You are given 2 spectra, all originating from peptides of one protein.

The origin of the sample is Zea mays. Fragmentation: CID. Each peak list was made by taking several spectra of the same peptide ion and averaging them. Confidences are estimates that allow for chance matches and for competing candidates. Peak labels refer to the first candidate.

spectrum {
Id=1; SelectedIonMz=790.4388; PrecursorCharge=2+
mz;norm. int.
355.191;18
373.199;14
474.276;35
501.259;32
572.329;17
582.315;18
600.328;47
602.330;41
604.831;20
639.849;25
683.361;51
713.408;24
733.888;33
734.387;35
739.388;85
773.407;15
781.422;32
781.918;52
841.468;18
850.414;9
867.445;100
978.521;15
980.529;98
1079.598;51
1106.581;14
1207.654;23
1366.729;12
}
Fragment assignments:
- 474.28: y3
- 602.33: y4
- 739.39: y5
- 867.45: y6
- 980.53: y7
- 1079.60: y8
- 1207.65: y9
- 639.85: y10 2+
- 683.36: y11 2+
- 733.89: y12 2+
- 373.20: b4
- 501.26: b5
- 600.33: b6
- 713.41: b7
- 841.47: b8
- 978.52: b9
- 1106.58: b10
- 850.41: y6-NH3
- 355.19: b4-H2O
- 582.32: b6-H2O
- 572.33: a6
- 781.42: precursor-H2O 2+
- 781.92: precursor-NH3 2+
- 734.39: y12 2+ iso1
Sequence: LTSAQVLQHQWLR
Probability: 0.99

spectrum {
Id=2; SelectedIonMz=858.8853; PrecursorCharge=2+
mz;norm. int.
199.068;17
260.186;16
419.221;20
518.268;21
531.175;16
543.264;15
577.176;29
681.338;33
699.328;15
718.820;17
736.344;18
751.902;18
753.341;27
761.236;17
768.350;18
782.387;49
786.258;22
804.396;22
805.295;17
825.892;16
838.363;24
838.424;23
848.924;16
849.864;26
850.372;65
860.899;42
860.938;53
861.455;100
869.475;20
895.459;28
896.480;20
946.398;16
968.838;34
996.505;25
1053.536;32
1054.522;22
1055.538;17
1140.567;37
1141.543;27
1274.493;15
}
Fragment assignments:
- 260.19: y2
- 518.27: y4
- 681.34: y5
- 782.39: y6
- 895.46: y7
- 996.51: y8
- 1053.54: y9
- 1140.57: y10
- 577.18: b5
- 849.86: precursor-H2O 2+
- 850.37: precursor-NH3 2+
- 1054.52: y9 iso1
- 1055.54: y9 iso2
Sequence: MDTDNSGTITYEELK
Probability: 0.99

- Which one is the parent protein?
  Calcium-dependent protein kinase 2 (CPK2, P49101).

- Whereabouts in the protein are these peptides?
  LTSAQVLQHQWLR (312-324), MDTDNSGTITYEELK (378-392).

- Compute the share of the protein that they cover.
  5% coverage, from 28 of 513 residues.